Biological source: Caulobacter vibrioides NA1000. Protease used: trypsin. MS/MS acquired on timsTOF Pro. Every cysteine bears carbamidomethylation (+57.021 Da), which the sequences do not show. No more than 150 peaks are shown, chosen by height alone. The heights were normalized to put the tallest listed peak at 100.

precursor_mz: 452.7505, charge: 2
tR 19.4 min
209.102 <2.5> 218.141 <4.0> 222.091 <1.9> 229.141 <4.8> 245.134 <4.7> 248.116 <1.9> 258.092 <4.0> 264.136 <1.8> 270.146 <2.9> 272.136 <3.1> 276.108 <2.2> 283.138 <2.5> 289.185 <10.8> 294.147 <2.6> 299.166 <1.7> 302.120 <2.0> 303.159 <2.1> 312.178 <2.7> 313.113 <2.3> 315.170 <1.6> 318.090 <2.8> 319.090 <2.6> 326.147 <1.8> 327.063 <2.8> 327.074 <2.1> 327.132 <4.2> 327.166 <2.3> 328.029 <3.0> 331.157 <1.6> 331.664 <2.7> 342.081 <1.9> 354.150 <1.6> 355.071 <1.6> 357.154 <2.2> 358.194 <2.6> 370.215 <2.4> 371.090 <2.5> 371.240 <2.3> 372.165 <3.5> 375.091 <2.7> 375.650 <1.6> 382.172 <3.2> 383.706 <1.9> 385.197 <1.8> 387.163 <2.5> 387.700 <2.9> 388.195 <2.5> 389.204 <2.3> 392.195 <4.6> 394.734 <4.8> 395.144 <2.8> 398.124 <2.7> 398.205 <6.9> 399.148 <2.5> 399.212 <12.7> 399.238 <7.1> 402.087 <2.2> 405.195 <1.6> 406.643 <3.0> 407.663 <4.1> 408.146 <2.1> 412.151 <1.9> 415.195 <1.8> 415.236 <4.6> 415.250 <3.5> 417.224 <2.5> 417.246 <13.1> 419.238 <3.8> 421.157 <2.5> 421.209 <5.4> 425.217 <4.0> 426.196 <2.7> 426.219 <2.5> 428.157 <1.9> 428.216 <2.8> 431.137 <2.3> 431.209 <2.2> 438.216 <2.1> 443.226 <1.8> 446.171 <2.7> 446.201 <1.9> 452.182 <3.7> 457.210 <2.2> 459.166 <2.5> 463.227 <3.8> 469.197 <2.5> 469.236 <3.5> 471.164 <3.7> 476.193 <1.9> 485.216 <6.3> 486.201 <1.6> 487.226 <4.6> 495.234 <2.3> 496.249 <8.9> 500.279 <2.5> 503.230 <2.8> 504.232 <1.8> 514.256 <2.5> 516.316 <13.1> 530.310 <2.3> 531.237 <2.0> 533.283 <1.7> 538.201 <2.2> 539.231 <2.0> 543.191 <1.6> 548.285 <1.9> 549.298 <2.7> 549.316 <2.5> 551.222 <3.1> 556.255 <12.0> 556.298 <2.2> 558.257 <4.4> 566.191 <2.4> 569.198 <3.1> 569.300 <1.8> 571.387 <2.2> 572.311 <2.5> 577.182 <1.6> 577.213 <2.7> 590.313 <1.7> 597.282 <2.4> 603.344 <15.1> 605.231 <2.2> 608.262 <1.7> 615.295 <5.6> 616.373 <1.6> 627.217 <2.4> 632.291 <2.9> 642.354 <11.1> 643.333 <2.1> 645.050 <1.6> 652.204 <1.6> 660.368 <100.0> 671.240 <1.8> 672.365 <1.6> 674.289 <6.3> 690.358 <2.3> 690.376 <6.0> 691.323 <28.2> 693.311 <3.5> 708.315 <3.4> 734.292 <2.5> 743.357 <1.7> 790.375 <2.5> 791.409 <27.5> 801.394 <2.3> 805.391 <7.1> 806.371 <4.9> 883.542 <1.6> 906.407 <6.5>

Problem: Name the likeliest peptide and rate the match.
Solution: LMGSVQAAK
Estimated confidence: firm

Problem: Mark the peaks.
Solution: 289.19 y3, 417.25 y4, 516.32 y5, 603.34 y6, 660.37 y7, 791.41 y8, 245.13 b2, 399.24 y4-18, 642.35 y7-18, 643.33 y7-17, 387.70 y8-17(2+)

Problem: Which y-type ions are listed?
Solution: y3, y4, y5, y6, y7 and y8.

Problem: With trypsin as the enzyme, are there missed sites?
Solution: Count: 0.

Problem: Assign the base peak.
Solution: The peak at m/z 660.368 comes from y7, that is, the last 7 residues (GSVQAAK), charge 1+.

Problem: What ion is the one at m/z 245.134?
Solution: mz=245.134; ion=b2; description=the first 2 residues (LM), charge 1+